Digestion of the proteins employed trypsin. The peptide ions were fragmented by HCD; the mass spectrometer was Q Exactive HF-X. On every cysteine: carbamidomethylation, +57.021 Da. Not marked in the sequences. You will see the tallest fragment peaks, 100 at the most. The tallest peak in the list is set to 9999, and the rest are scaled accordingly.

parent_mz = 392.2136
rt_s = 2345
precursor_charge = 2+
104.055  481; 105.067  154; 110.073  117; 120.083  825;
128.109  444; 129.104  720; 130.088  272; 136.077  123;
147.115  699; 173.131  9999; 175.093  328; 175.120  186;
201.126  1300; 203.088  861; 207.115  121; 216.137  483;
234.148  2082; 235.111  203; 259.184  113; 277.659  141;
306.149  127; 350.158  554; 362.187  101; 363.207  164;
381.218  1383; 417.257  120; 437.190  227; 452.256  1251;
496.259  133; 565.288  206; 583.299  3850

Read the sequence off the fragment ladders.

The 2+ precursor ion, m/z 392.2136, has neutral mass 782.413 Da.

y ladder from the C-terminus, baseline water + proton = 19.018:
y1 147.115: +128.097 = K
y2 234.148: +87.033 = S
y3 381.218: +147.070 = F
y4 452.256: +71.038 = A
y5 583.299: +131.043 = M
Difference between MH+ and the last y ion: 200.12 = tentatively L/I + S, or T + V, order unknown

Sequence with mass gaps: [200.12 Da]MAFSK.

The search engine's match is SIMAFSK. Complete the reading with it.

200.12 Da is SI, whose residues add up to 200.116.
Calculated mass 782.400 Da; observed 782.413 Da.

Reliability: 99%
What each peak is: y(1) at 147.12 | y(2) at 234.15 | y(3) at 381.22 | y(4) at 452.26 | y(5) at 583.30 | b(2) at 201.13 | y(1)-H2O at 129.10 | y(1)-NH3 at 130.09 | y(2)-H2O at 216.14 | y(3)-H2O at 363.21 | y(5)-H2O at 565.29 | a(2) at 173.13 | MA-CO internal at 175.09 | MA internal at 203.09 | FS-CO internal at 207.12 | FS internal at 235.11 | AFS internal at 306.15 | MAF internal at 350.16 | MAFS internal at 437.19 | imm. M at 104.06 | imm. F at 120.08